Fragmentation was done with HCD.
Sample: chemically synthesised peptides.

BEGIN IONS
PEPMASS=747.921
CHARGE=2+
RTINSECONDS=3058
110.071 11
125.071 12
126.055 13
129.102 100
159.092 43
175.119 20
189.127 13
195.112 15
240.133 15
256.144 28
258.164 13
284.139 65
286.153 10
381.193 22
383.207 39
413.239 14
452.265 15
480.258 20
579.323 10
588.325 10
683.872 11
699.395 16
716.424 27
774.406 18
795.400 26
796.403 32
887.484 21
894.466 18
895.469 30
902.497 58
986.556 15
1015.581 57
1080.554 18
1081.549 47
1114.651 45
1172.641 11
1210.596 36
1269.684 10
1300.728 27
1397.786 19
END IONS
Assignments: y5 = 716.424; y6 +W = 902.497; y7 +I = 1015.581; y8 +V = 1114.651; y9 +W = 1300.728; y10 +P = 1397.786; y10++ = 699.395; b2 +PP = 195.112; b3 +W = 381.193; b4 +V = 480.258; y1-H2O = 129.102; a4 = 452.265; int. PWV = 383.207; Imm-W = 159.092
Top candidate: PPWVIWWNLRK (confident, 99%)
PTMs: none
Theoretical neutral mass: 1493.8296 Da
Measured neutral mass: 1493.827 Da
Residues whose order the peaks leave open: W7-K11